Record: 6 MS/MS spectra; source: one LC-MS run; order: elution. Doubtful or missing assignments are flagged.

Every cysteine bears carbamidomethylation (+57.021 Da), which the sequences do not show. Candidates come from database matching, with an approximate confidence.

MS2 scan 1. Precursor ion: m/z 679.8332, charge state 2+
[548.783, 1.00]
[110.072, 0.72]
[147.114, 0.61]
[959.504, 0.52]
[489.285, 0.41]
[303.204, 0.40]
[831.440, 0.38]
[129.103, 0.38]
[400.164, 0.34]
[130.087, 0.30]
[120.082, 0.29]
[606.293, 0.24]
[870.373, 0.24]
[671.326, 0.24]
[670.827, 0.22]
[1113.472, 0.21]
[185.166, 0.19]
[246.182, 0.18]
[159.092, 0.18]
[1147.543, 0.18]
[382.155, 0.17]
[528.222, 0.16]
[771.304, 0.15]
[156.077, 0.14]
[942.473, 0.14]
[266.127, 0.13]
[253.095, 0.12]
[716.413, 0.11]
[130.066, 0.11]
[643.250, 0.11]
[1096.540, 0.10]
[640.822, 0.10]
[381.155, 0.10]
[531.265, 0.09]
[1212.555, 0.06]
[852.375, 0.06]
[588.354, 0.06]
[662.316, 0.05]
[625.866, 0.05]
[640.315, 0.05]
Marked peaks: {"y_9++": 548.783, "Imm-H": 110.072, "y_1": 147.114, "y_8": 959.504, "y_4": 489.285, "y_3": 303.204, "y_7": 831.440, "y_1-H2O": 129.103, "b_3": 400.164, "y_1-NH3": 130.087, "Imm-F": 120.082, "y_10++": 606.293, "b_7": 870.373, "precursor-NH3++": 671.326, "precursor-H2O++": 670.827, "b_9": 1113.472, "y_2": 246.182, "Imm-W": 159.092, "b_3-H2O": 382.155, "b_4": 528.222, "b_6": 771.304, "y_8-NH3": 942.473, "internal HQ": 266.127, "internal DH": 253.095, "y_6": 716.413, "b_5": 643.250, "internal DHQ": 381.155, "b_10": 1212.555, "b_7-H2O": 852.375, "y_5": 588.354}
Top hit: FDHQDQVWGVK
Assignment confidence: firm
Mods: none
Molecular formula: C62H87N17O18
Intensity explained: 89%
Bonds covered: 10 of 10
Taxon: Homo sapiens

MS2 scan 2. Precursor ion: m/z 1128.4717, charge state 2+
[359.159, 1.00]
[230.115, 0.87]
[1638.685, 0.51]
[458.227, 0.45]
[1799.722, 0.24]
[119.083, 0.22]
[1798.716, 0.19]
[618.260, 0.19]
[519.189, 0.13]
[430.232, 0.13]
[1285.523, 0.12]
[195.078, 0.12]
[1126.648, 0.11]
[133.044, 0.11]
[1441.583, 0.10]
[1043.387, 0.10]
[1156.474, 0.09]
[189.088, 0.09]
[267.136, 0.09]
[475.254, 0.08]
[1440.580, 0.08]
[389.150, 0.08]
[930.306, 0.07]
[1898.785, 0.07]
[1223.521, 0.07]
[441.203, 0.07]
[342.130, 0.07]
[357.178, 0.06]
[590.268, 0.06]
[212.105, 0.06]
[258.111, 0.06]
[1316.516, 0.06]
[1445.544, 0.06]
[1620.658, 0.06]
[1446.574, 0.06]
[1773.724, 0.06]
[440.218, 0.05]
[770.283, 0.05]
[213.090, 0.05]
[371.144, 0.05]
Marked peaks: {"b_3": 359.159, "b_2": 230.115, "y_14": 1638.685, "b_4": 458.227, "y_15 isotope": 1799.722, "y_15": 1798.716, "b_5": 618.260, "a_4": 430.232, "Imm-C(cam)": 133.044, "y_12 isotope": 1441.583, "internal ST": 189.088, "y_2": 267.136, "y_12": 1440.580, "internal EVC": 389.150, "y_10": 1223.521, "b_4-NH3": 441.203, "b_3-NH3": 342.130, "internal QEV": 357.178, "a_5": 590.268, "b_2-H2O": 212.105, "internal QE": 258.111, "y_14-H2O": 1620.658, "b_15": 1773.724, "b_4-H2O": 440.218, "b_2-NH3": 213.090, "internal EVC-H2O": 371.144}
Top hit: TQEVCPTGCGCHCLLESTF
Assignment confidence: good
Mods: only the fixed ones
Molecular formula: C91H142N26O33S4
Intensity explained: 78%
Bonds covered: 8 of 18
Taxon: Homo sapiens

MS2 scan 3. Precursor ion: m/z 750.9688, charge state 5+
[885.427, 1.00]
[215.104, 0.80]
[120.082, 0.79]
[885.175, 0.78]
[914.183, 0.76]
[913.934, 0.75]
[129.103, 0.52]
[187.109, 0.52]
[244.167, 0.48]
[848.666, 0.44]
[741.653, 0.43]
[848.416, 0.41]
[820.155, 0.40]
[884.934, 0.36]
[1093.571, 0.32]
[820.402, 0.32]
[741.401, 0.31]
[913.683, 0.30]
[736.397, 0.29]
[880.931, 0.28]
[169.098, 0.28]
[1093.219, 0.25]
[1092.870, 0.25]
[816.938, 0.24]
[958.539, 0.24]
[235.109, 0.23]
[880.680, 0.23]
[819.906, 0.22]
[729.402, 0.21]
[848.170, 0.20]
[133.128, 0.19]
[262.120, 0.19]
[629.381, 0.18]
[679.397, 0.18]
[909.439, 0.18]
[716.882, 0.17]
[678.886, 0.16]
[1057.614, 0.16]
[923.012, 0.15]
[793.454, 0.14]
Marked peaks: {"b_2": 215.104, "Imm-F": 120.082, "y_1-H2O": 129.103, "a_2": 187.109, "y_2": 244.167, "y_13++": 736.397, "y_8": 958.539, "y_5": 629.381, "y_12++": 678.886, "y_9": 1057.614}
Top hit: VDFNSEEDAKAAKEAMEDGEIDGNKVTLDWAKPK
Assignment confidence: tentative

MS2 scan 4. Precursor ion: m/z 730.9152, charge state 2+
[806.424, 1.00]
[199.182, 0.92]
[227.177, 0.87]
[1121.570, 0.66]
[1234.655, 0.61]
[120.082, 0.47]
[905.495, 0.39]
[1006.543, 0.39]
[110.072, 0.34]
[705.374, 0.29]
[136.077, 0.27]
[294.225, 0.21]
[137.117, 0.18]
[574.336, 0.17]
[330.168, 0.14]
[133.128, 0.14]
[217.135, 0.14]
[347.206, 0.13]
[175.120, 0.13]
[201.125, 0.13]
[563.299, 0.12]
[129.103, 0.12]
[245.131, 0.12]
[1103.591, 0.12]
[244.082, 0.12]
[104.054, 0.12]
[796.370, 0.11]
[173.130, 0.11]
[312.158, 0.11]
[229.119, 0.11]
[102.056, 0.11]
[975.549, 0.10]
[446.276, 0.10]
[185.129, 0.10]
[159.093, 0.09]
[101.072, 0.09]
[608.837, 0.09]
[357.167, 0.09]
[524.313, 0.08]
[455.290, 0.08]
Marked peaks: {"y_7": 806.424, "a_2": 199.182, "b_2": 227.177, "y_10": 1121.570, "y_11": 1234.655, "y_8": 905.495, "y_9": 1006.543, "y_6": 705.374, "y_5": 574.336, "internal LDT": 330.168, "y_3": 347.206, "y_1": 175.120, "internal TV": 201.125, "Imm-M": 104.054, "internal TV-CO": 173.130, "internal LDT-H2O": 312.158, "internal LD": 229.119, "y_4": 446.276, "Imm-Q": 101.072, "b_4": 455.290}
Top hit: LLLDTVTMQVTAR
Assignment confidence: firm
Mods: none
Molecular formula: C63H113N17O20S
Intensity explained: 68%
Bonds covered: 10 of 12
Taxon: Homo sapiens

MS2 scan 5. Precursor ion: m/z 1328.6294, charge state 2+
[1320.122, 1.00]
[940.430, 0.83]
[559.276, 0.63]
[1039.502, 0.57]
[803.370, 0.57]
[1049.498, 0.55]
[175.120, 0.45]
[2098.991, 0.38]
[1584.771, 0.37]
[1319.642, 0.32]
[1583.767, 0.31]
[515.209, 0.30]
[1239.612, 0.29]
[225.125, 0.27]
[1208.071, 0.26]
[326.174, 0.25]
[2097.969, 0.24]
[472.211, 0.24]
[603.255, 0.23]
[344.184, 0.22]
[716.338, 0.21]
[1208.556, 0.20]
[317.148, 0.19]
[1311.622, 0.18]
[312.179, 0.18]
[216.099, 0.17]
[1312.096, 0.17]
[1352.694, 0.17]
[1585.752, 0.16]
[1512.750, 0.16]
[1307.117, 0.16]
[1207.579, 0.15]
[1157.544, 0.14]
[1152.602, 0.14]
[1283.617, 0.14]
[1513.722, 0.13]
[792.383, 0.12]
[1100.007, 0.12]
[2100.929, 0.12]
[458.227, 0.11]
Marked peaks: {"precursor-NH3++": 1320.122, "y_7": 940.430, "b_5": 559.276, "y_8": 1039.502, "y_6": 803.370, "y_18++": 1049.498, "y_1": 175.120, "y_13 isotope": 1584.771, "y_13": 1583.767, "internal PTSND": 515.209, "y_10": 1239.612, "b_2-H2O": 225.125, "b_3-H2O": 326.174, "y_18": 2097.969, "y_3": 472.211, "y_4": 603.255, "b_3": 344.184, "y_5": 716.338, "internal TNT": 317.148, "y_2": 312.179, "internal TN": 216.099, "y_11": 1352.694, "y_12": 1512.750, "y_13++": 792.383, "y_19++": 1100.007, "b_4": 458.227}
Top hit: [Acetyl]-SITNTPTSNDACLSIVHSLMCHR
Assignment confidence: firm
Mods: acetylation on the N-terminus
Molecular formula: C108H178N34O38S3
Intensity explained: 77%
Bonds covered: 15 of 22
Taxon: Homo sapiens

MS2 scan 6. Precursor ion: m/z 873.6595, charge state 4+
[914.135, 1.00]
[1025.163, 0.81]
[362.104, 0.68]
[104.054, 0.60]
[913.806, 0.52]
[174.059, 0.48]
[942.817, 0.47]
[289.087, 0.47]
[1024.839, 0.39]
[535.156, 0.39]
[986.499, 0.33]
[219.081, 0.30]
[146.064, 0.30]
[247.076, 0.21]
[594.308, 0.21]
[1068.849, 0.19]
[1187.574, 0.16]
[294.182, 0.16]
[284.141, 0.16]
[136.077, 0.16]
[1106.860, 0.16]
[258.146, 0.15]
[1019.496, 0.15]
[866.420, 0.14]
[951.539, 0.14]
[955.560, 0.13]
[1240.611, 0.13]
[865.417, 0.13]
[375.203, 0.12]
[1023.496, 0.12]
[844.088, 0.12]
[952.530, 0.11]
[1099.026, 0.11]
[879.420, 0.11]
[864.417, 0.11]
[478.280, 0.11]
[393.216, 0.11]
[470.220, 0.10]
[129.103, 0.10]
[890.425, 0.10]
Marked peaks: {"y_22+++ isotope": 914.135, "internal DMD": 362.104, "Imm-M": 104.054, "y_22+++": 913.806, "b_1": 174.059, "y_23+++": 942.817, "b_2": 289.087, "y_25+++": 1024.839, "b_4": 535.156, "y_24+++": 986.499, "internal MS": 219.081, "a_1": 146.064, "internal DM": 247.076, "y_4": 594.308, "y_2": 294.182, "Imm-Y": 136.077, "y_27+++": 1106.860, "y_8": 1023.496, "y_14++": 879.420, "y_1-H2O": 129.103}
Top hit: [Acetyl]-MDMDMSPLRPQNYLFGCELKADKDYHFK
Assignment confidence: good
Mods: acetylation on the N-terminus
Molecular formula: C154H231N39O46S4
Intensity explained: 69%
Bonds covered: 10 of 27
Taxon: Homo sapiens

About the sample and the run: Organism of origin: Homo sapiens. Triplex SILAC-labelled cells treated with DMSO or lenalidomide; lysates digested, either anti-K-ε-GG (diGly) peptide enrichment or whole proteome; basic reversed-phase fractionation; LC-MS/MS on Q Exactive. The sample: extract: whole proteome; method: triplex SILAC (light/medium/heavy), basic reversed-phase fractionation, Q Exactive; silac mix: light DMSO, medium lenalidomide 1 uM, heavy lenalidomide 10 uM; fraction: 23. Fragmentation = HCD.